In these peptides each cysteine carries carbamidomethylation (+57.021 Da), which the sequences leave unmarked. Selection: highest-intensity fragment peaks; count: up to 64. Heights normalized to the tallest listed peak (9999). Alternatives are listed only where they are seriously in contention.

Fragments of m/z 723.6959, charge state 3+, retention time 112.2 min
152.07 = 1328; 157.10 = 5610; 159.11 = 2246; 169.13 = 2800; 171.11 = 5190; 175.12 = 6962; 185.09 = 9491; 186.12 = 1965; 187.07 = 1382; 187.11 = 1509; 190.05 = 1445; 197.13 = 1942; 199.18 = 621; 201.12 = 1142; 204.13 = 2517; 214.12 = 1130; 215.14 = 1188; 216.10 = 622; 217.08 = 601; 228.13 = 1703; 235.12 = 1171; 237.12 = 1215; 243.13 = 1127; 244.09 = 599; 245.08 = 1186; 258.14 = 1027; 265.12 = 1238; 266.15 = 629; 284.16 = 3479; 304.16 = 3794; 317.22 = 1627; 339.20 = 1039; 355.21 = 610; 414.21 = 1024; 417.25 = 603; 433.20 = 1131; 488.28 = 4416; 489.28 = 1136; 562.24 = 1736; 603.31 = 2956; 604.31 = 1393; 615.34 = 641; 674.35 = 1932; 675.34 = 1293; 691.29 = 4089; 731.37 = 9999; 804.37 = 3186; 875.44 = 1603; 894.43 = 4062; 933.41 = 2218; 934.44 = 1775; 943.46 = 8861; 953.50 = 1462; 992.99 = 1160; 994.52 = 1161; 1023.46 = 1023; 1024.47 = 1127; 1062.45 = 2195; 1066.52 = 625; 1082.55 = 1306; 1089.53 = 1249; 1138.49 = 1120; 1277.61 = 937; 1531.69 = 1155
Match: SPVPTRPATSLEELEEEER (prob. 99%)
Modified residues: none
Precursor error: +2.8 ppm
Explained intensity: 50%
Bond coverage: 12 of 18
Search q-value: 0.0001
Protein's organism: Taeniopygia guttata
Precursor neutral mass: 2168.066 Da
Order taken from the database: S1-P2, P4-R6, P7-S10
Fragment assignments: 185.09 -> b2 | 943.46 -> y16++ | 175.12 -> y1 | 157.10 -> a2 | 691.29 -> y5 | 304.16 -> y2 | 284.16 -> b3 | 804.37 -> y6 | 169.13 -> int PV-CO | 933.41 -> y7 | 1062.45 -> y8 | 197.13 -> int PV | 674.35 -> b13-H2O++ | 934.44 -> y16-H2O++ | 562.24 -> y4 | 215.14 -> int LE-CO | 994.52 -> b10 | 992.99 -> y17++ | 1531.69 -> y13 | 201.12 -> int SL | 433.20 -> y3 | 243.13 -> int LE | 266.15 -> b3-H2O | 355.21 -> int PTR

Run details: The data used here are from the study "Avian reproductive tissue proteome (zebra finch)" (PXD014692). Organism of origin: Taeniopygia guttata. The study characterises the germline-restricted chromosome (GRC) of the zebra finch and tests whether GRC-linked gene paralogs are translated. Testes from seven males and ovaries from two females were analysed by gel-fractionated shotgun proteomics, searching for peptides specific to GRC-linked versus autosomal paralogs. Conditions of this sample: run type: fraction series; extract: RIPA buffer protein extract, SDS-PAGE in-gel tryptic digest. Peptides were produced with trypsin as the protease. Acquisition: HCD on Q Exactive.